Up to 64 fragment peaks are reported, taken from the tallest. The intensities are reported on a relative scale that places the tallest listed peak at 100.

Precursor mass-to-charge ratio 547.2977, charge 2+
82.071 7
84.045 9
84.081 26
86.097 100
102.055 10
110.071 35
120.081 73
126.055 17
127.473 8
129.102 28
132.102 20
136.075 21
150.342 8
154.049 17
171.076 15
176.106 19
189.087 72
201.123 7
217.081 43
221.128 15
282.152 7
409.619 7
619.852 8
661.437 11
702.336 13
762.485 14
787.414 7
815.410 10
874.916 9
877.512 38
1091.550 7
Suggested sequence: SEDTIRLFL, 0.99
Elemental formula: C49H80N12O16
Calculated monoisotopic mass: 1092.5815 Da
Share of listed intensity explained: 59%
Bond coverage: 5 of 8
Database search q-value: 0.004
Source protein: Serine/threonine-protein kinase ULK1 (ULK1, O75385)
Taxon: Homo sapiens
Neutral mass: 1092.581 Da
Residues the ladder does not order: S1-E2, I5-R6, L7-F8
Fragment matches: {"imm(E-H2O)": 84.045, "imm(L/I)": 86.097, "imm(E)": 102.055, "imm(F)": 120.081, "y1": 132.102, "a2": 189.087, "b2": 217.081, "y5": 661.437, "b6": 702.336, "y6": 762.485, "y7": 877.512}

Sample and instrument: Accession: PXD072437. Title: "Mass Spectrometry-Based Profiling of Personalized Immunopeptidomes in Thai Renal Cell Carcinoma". The sample material stems from Homo sapiens. Sample conditions: material: kidney tumour tissue; clinical group: renal cell carcinoma; extract: HLA class I immunopeptides (W6/32 immunoprecipitation); fraction: 8. No enzymatic digestion preceded the measurement of these peptides. Instrument used: Q Exactive HF.